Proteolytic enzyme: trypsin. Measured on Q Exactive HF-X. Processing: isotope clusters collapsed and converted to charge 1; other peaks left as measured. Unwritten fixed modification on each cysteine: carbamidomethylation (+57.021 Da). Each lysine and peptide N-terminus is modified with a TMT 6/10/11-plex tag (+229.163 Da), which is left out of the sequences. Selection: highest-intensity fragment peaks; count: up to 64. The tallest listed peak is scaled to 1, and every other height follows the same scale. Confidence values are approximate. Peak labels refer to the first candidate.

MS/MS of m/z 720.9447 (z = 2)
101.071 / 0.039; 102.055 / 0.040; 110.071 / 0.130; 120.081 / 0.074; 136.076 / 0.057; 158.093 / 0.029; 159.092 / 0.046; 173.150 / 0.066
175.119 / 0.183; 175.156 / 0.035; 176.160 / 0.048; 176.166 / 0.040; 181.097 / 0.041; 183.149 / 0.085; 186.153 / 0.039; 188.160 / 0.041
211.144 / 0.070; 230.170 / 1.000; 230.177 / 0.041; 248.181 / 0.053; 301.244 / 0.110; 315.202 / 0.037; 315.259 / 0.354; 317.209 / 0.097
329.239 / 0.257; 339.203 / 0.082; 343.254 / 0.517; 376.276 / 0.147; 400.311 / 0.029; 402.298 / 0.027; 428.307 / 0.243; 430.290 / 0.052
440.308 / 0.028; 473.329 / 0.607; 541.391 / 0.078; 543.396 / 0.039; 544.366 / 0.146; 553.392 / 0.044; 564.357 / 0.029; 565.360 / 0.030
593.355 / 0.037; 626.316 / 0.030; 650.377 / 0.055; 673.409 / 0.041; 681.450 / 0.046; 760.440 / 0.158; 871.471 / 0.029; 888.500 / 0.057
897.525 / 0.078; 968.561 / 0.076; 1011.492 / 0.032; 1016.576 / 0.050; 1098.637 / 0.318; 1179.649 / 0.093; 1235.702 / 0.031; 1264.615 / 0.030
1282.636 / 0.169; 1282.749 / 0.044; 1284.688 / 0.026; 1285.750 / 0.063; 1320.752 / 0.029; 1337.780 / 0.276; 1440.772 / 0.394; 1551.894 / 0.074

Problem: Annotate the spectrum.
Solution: 376.276 = y1; 473.329 = y2; 544.366 = y3; 673.409 = y4; 760.440 = y5; 888.500 = y6; 1098.637 = y8; 343.254 = b1; 440.308 = b2; 553.392 = b3; 681.450 = b4; 897.525 = b6; 968.561 = b7; 871.471 = y6-NH3; 315.259 = a1; 339.203 = internal PLQ; 626.316 = internal PLQSEA; 101.071 = immonium Q; 102.055 = immonium E; 230.170 = tag ion

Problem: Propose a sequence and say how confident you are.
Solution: LPLQSEAPK
Confidence: secure
Runners-up: nothing close